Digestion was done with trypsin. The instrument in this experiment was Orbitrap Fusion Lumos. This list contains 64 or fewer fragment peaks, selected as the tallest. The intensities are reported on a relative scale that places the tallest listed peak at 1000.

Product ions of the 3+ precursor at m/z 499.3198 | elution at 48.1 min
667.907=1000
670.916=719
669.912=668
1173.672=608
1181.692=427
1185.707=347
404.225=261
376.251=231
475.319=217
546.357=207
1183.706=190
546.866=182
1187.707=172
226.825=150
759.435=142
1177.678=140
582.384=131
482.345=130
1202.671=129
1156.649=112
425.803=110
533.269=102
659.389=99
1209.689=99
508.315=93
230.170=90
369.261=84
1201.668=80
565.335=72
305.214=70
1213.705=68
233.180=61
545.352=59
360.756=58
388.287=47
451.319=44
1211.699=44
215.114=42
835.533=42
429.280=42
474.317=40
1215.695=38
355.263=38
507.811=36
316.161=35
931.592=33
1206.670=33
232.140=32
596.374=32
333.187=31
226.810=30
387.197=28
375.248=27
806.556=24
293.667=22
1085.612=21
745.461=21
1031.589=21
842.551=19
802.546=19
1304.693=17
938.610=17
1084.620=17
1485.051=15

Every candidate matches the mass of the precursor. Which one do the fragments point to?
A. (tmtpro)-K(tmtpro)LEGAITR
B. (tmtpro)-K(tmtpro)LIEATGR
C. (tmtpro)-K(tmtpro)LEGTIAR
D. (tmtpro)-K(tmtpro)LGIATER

(B)
The b and y ion matches total 3 for A, 10 for B, 3 for C and 3 for D.

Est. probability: 0.99
Annotation: 215.114: y2-NH3+, 232.140: y2+, 305.214: intact tag, 316.161: y3-NH3+, 333.187: y3+, 369.261: b1++, 387.197: y4-NH3+, 404.225: y4+, 425.803: b2++, 482.345: b3++, 533.269: y5+, 546.866: b4++, 582.384: b5++, 759.435: y7+